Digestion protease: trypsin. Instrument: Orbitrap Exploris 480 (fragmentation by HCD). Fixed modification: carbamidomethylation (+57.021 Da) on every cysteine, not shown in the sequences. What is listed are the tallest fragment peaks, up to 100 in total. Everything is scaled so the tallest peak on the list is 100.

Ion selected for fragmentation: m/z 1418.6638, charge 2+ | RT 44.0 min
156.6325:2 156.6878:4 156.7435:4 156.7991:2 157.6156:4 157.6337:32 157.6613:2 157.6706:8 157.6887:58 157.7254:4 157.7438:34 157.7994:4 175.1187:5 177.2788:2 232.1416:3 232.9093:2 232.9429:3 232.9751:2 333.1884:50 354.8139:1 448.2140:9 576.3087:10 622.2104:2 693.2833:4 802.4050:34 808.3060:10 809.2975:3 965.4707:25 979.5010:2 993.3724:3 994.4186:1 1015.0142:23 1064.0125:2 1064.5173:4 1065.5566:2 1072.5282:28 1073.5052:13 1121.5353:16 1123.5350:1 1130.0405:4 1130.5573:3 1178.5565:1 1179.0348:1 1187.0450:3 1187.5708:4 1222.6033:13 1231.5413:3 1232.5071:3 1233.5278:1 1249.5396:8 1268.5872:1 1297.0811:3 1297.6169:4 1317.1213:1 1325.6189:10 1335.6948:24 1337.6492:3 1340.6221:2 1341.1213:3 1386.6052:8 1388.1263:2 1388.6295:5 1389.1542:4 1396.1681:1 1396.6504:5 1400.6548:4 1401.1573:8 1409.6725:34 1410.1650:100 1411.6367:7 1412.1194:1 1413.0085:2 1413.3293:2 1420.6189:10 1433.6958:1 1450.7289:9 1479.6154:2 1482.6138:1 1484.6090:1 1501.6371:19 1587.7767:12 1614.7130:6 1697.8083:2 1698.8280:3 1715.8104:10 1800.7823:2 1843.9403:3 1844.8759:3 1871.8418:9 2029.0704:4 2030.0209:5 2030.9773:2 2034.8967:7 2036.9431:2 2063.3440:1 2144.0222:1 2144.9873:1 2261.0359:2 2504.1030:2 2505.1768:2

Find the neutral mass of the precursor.
The neutral mass is 2835.313 Da, from (m/z − 1.00728) × 2.

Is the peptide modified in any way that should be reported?
None to report.

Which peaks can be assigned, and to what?
mz,ion
1410.1650,prec-NH3++
333.1884,y(3)
1409.6725,prec-H2O++
802.4050,y(7)
1072.5282,y(19)++
965.4707,y(8)
1335.6948,y(12)
1015.0142,y(18)++
1501.6371,b(14)
1121.5353,y(20)-NH3++
1222.6033,y(11)
1587.7767,y(14)
1715.8104,y(15)
576.3087,y(5)
1325.6189,y(24)++
808.3060,b(8)
1450.7289,y(13)
1871.8418,b(18)
448.2140,y(4)
1249.5396,b(12)
1386.6052,b(13)
2034.8967,b(19)
1614.7130,b(15)
175.1187,y(1)
1064.5173,y(9)
1130.0405,y(20)++
693.2833,b(7)
1698.8280,y(15)-NH3
1843.9403,y(16)
232.1416,y(2)
1187.0450,y(21)++
1232.5071,b(12)-NH3
993.3724,b(10)
1297.0811,y(23)++
1231.5413,b(12)-H2O
1064.0125,y(19)-NH3++
2504.1030,b(23)
979.5010,y(17)++
1697.8083,y(15)-H2O
2261.0359,b(21)
1268.5872,y(22)++
1317.1213,y(24)-NH3++
1433.6958,y(13)-NH3
1178.5565,y(21)-NH3++
2144.0222,y(19)
1484.6090,b(14)-NH3

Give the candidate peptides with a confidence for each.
{"SVGGYNDDANKQHDITGVYPEKDTGR": "99%"}

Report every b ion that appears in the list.
b7, b8, b10, b12, b13, b14, b15, b18, b19, b21 and b23.

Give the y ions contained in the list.
y1, y2, y3, y4, y5, y7, y8, y9, y11, y12, y13, y14, y15, y16, y17, y18, y19, y20, y21, y22, y23 and y24.

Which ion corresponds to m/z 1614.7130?
The annotation at m/z 1614.7130 is b(15), which stands for the first 15 residues (SVGGYNDDANKQHDI), charge 1+.